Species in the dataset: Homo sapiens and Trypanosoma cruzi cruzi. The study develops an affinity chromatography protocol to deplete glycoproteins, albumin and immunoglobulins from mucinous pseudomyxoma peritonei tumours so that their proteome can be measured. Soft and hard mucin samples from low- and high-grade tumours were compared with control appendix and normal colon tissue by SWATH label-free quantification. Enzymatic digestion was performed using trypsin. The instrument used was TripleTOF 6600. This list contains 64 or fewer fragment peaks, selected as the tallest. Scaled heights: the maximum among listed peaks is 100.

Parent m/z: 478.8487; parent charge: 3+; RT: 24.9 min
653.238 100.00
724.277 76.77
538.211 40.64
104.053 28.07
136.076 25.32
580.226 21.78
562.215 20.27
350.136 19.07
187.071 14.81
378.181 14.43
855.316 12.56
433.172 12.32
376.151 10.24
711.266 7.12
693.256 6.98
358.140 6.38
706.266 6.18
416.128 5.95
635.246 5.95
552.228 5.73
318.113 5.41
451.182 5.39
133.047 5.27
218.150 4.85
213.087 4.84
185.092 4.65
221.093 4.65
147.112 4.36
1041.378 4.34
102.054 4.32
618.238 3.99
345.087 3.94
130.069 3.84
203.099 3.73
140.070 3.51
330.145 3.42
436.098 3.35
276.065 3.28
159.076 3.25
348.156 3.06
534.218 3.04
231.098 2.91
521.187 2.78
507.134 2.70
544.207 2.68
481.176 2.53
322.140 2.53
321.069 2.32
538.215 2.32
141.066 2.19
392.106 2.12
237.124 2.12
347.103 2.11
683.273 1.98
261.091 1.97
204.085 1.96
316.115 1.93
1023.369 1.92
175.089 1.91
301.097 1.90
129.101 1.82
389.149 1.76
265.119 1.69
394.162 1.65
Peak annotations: 147.112 [y1+ +K], 218.150 [y2+ +A], 378.181 [y3+ +C[Carbamidomethyl]], 538.211 [y4+ +C[Carbamidomethyl]], 653.238 [y5+ +D], 724.277 [y6+ +A], 855.316 [y7+ +M], 1041.378 [y9+ +GE], 231.098 [b2+ +ET], 394.162 [b3+ +Y], 451.182 [b4+ +G], 580.226 [b5+ +E], 711.266 [b6+ +M], 129.101 [y1-H2O+], 706.266 [y6-H2O+], 1023.369 [y9-H2O+], 213.087 [b2-H2O+], 376.151 [b3-H2O+], 433.172 [b4-H2O+], 562.215 [b5-H2O+], 693.256 [b6-H2O+], 102.054 [a1+], 552.228 [a5+], 683.273 [a6+], 159.076 [internal GE-CO], 187.071 [internal GE], 221.093 [internal YG], 237.124 [internal TY-CO], 261.091 [internal EM], 265.119 [internal TY], 276.065 [internal DC[Carbamidomethyl]], 318.113 [internal GEM], 321.069 [internal C[Carbamidomethyl]C[Carbamidomethyl]], 322.140 [internal TYG], 347.103 [internal ADC[Carbamidomethyl]], 350.136 [internal YGE], 389.149 [internal GEMA], 392.106 [internal C[Carbamidomethyl]C[Carbamidomethyl]A], 436.098 [internal DC[Carbamidomethyl]C[Carbamidomethyl]], 481.176 [internal YGEM], 507.134 [internal ADC[Carbamidomethyl]C[Carbamidomethyl]], 104.053 [immonium M], 136.076 [immonium Y]
Sequence: ETYGEMADC[Carbamidomethyl]C[Carbamidomethyl]AK, very strong
Elemental formula: C56H87N15O23S3
Monoisotopic mass: 1433.5261 Da
Error: -1.3 ppm
Backbone bonds with an ion: 10 of 11
Species: Homo sapiens
Residues whose order the peaks leave open: E1-T2